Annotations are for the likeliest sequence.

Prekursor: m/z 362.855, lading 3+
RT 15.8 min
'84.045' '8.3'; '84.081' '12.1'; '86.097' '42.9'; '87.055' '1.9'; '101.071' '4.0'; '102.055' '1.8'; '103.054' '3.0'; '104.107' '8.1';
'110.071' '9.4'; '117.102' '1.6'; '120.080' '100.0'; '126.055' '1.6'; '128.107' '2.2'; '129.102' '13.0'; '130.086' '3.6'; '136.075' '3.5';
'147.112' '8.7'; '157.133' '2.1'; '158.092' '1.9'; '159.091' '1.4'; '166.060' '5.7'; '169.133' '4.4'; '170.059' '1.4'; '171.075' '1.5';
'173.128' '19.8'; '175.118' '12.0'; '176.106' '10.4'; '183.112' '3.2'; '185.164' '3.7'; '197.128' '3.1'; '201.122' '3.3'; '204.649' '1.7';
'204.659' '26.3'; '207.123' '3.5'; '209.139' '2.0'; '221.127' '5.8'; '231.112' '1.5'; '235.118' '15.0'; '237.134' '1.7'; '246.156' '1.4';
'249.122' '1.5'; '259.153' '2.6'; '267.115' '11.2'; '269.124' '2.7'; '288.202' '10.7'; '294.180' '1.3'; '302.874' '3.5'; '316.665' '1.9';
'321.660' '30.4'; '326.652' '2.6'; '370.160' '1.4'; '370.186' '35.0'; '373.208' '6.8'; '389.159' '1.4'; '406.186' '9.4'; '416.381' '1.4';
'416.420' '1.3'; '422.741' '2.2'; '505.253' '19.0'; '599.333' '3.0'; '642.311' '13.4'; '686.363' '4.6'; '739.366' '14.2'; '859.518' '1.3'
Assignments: 175.118 is y1 +R | 246.156 is y2 +A | 406.186 is y3 +C[+57.0215] | 505.253 is y4 +V | 642.311 is y5 +H | 321.660 is y5++ | 739.366 is y6 +P | 370.186 is y6++ | 249.122 is b2 +FT | 158.092 is y1-NH3 | 389.159 is y3-NH3 | 231.112 is b2-H2O | 221.127 is a2 | 169.133 is int VP-CO | 173.128 is int TV-CO | 183.112 is int TV-H2O | 197.128 is int VP | 201.122 is int TV | 207.123 is int PH-CO | 209.139 is int HV-CO | 235.118 is int PH | 237.134 is int HV | 110.071 is imm(H) | 120.080 is imm(F)
Peptide call: FTVPHVC[+57.0215]AR
Estimated probability: 99%
Alternative assignments: none in contention
Chemical formula: C48H75N15O12S; Theoretical neutral mass: 1085.5440 Da; Matched intensity: 58%; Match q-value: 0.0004; Protein's organism: Mus musculus

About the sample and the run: The specimen is from Mus musculus. Conditions of this sample: genotype: wild type; treatment: anti-MCCA antibody pull-down. Proteins were digested with trypsin. The instrument in this experiment was Q Exactive; ions were fragmented by HCD.